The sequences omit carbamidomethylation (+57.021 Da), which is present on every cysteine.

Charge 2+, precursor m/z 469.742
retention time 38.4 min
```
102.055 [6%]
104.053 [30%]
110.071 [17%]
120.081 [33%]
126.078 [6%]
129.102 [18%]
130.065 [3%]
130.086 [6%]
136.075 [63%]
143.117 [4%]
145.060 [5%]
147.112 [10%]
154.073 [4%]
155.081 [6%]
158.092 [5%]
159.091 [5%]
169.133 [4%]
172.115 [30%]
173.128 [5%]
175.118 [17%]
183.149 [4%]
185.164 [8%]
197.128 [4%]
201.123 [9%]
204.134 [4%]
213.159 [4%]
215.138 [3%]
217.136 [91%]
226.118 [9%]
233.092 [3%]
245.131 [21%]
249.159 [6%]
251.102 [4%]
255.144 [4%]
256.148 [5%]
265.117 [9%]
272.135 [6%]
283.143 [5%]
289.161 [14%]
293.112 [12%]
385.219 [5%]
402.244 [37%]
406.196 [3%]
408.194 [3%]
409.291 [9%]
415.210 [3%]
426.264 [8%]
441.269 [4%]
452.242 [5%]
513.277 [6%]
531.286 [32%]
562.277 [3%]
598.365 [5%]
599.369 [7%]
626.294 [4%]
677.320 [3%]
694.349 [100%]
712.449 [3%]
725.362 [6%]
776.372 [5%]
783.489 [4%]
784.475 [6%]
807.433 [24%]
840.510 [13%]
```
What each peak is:
- 175.118: y1
- 289.161: y3
- 402.244: y4
- 531.286: y5
- 694.349: y6
- 807.433: y7
- 245.131: b2
- 408.194: b3
- 158.092: y1-NH3
- 272.135: y3-NH3
- 385.219: y4-NH3
- 513.277: y5-H2O
- 677.320: y6-NH3
- 217.136: a2
- 265.117: internal-YE-CO
- 293.112: internal-YE
- 406.196: internal-LYE
- 102.055: immonium E
- 104.053: immonium M
- 136.075: immonium Y
Proposed peptide: MLYELGGR, 0.99
Molecular formula: C41H67N11O12S
Calculated mass: 937.4691 Da
Cleavages seen: 6 of 7
Protein match: Dipeptidase (LOC116300617, A0A6P8IF81)
Measured neutral mass: 937.469 Da

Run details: The sample material stems from Actinia fragacea. The sample: material: nematocysts; extract: SDT buffer protein extract, trypsin digest. enzyme=trypsin. For these measurements the instrument was Q Exactive HF.